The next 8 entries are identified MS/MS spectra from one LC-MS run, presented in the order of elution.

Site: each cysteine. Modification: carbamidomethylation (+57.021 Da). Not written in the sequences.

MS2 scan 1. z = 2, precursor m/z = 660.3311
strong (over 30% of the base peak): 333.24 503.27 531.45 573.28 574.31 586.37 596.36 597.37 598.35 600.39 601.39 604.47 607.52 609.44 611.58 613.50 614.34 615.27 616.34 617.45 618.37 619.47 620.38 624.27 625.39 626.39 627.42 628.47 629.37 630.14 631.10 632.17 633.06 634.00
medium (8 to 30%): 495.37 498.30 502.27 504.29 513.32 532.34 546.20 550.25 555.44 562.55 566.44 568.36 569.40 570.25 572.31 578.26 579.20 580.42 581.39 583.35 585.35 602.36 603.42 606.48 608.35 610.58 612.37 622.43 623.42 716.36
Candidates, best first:
1. TTAAASTAAAGGGGAGK (prob. 0.90)
Share of listed intensity explained: 6%
Bond coverage: 2 of 16
Species: Trypanosoma cruzi
Peak identities:
503.27  y7 or b6
574.31  y8
604.47  b7
716.36  y10

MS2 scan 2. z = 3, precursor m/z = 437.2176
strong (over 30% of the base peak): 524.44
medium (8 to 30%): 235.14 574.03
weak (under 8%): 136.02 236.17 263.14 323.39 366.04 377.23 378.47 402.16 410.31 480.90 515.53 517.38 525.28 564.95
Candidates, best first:
1. YVSDAEKENVR (prob. 0.99)
Share of listed intensity explained: 85%
Bond coverage: 2 of 10
Peak identities:
235.14  a2
263.14  b2
524.44  y9(2+)
564.95  y10-H2O(2+)
574.03  y10(2+)

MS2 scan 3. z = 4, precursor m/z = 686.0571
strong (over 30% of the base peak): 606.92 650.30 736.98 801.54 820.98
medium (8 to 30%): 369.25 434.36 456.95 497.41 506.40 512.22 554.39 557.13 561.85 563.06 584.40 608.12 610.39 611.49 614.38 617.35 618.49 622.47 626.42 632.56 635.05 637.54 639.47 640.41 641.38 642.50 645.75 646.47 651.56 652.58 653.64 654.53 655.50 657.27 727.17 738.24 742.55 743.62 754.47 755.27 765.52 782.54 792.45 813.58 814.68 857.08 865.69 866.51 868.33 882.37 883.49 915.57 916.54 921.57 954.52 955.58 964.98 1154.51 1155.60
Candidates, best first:
1. SGHDDNEKQEEMEGQDVAASSKPPR (prob. 0.99)
Share of listed intensity explained: 35%
Bond coverage: 14 of 24
Species: Trypanosoma cruzi
Peak identities:
369.25  y3 or a4
497.41  y4
506.40  b9(2+)
512.22  b5
584.40  y5
606.92  y12(2+)
626.42  b6
736.98  y14(2+)
742.55  y7
743.62  y7 isotope
755.27  b7
765.52  b13(2+)
801.54  y15(2+)
813.58  y8
814.68  y8 isotope
820.98  y22(3+)
883.49  b8
915.57  b16(2+)
964.98  b17(2+)

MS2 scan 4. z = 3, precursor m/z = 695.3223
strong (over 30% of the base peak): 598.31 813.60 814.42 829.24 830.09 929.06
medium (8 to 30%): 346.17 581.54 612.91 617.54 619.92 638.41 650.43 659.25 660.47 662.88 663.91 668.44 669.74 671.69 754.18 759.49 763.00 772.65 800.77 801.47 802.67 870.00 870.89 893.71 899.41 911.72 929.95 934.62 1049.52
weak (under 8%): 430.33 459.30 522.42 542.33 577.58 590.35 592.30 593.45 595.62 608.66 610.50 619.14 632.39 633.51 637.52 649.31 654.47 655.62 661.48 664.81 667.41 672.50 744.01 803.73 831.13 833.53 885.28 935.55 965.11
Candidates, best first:
1. TDEITQGDAADAHSELPSAR (prob. 0.90)
Share of listed intensity explained: 21%
Bond coverage: 7 of 19
Species: Trypanosoma cruzi
Peak identities:
346.17  b3
430.33  y4
459.30  b4
577.58  y11(2+)
612.91  y12(2+)
759.49  y7
813.60  y16(2+)
870.00  y17(2+)
934.62  y18(2+)

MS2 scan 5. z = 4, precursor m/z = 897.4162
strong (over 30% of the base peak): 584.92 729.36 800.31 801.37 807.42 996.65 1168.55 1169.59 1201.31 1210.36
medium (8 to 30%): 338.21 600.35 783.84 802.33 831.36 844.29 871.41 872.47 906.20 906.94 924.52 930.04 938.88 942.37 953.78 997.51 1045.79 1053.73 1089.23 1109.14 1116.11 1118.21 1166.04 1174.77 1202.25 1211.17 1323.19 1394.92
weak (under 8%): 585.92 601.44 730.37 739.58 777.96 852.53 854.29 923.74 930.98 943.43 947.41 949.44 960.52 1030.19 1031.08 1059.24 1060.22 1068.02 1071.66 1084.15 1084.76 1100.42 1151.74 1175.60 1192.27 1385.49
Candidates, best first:
1. ELGEAEAGLASEHKEEVPEEVNAPEAAAEFDYR (prob. 0.90)
Share of listed intensity explained: 58%
Bond coverage: 12 of 32
Peak identities:
338.21  y2
584.92  y10(2+)
600.35  y4
601.44  y4 isotope
729.36  y5
730.37  y5 isotope
800.31  y6
807.42  b23(3+)
871.41  y7
872.47  y7 isotope
906.20  b26(3+)
930.04  b18-H2O(2+) or b27(3+)
938.88  b18(2+)
942.37  y8
943.43  y8 isotope
953.78  b28(3+) or y17(2+)
996.65  b29(3+)
1045.79  b30(3+)
1053.73  y29(3+)
1068.02  b20(2+)
1166.04  b22-NH3(2+) or b22-H2O(2+)
1168.55  y10
1174.77  b22(2+)
1201.31  b23-H2O(2+)
1210.36  b23(2+)
1323.19  b25(2+)

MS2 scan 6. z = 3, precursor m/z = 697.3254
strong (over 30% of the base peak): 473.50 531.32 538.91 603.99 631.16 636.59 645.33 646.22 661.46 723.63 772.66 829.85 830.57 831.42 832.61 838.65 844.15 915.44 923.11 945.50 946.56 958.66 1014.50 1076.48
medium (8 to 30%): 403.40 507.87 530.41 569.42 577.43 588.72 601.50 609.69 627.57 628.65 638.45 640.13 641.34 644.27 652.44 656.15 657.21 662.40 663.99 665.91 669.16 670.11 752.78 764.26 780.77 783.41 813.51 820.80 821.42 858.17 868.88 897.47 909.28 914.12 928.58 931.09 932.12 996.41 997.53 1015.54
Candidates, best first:
1. EVGEDGLTNVMNWNQEVR (prob. 0.99)
Share of listed intensity explained: 45%
Bond coverage: 9 of 17
Species: Trypanosoma cruzi
Peak identities:
403.40  y3
473.50  y7(2+)
507.87  b10(2+)
531.32  y4
538.91  y8(2+)
645.33  y5
646.22  y5 isotope
723.63  b13(2+)
780.77  y13(2+) or b14(2+)
783.41  b8-H2O
831.42  y6
832.61  y6 isotope
838.65  y14(2+)
897.47  b9-H2O
915.44  b9
945.50  y7
946.56  y7 isotope
958.66  b17(2+)
1014.50  b10
1015.54  b10 isotope
1076.48  y8

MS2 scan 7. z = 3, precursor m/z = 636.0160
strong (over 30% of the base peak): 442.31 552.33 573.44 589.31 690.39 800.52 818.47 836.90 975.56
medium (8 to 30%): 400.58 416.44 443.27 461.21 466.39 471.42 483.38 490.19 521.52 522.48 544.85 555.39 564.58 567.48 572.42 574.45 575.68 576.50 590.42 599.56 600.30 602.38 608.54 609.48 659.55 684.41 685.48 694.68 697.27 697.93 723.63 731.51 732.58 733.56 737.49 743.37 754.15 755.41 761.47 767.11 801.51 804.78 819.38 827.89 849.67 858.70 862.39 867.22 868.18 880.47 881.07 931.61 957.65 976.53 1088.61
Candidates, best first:
1. TANTLM(ox)TLLIGATQSQVK (prob. 0.90)
Share of listed intensity explained: 34%
Bond coverage: 9 of 17
Species: Trypanosoma cruzi
Peak identities:
461.21  y4
466.39  y9(2+)
544.85  b10(2+)
573.44  b11(2+)
589.31  y5
590.42  y5 isotope
659.55  b13(2+)
690.39  y6
723.63  b14(2+)
743.37  y7-H2O
761.47  y7
767.11  b15(2+)
818.47  y8
819.38  y8 isotope
862.39  b8
880.47  b17(2+)
931.61  y9
975.56  b9
976.53  b9 isotope
1088.61  b10

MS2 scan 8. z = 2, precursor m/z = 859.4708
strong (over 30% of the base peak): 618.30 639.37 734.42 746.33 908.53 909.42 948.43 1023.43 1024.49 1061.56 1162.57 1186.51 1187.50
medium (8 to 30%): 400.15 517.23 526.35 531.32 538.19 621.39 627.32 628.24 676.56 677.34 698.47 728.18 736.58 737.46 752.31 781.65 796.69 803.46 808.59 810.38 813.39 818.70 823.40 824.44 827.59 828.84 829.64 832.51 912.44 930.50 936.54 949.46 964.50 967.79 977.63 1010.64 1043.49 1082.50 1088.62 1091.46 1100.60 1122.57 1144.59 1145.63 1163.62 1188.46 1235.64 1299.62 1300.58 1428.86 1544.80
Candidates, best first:
1. TIDLLTLTTQTNLDR (prob. 0.99)
Share of listed intensity explained: 31%
Bond coverage: 7 of 14
Species: Trypanosoma cruzi
Peak identities:
517.23  y4
531.32  y9(2+)
618.30  y5
639.37  b6-H2O
746.33  y6
752.31  y13(2+) or b7-H2O
948.43  y8
949.46  y8 isotope
1043.49  y9-H2O
1061.56  y9
1082.50  b10-H2O
1100.60  b10
1144.59  y10-H2O
1145.63  y10-H2O isotope
1162.57  y10
1163.62  y10 isotope
1428.86  b13

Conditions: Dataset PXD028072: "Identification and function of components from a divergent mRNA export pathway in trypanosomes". Sample origin: Trypanosoma cruzi Dm28c. The sample: strain: Dm28c; genotype: wild type. Protease used: trypsin. Source instrument: LTQ Orbitrap XL ETD. Fragment m/z values are accurate only to about 0.5.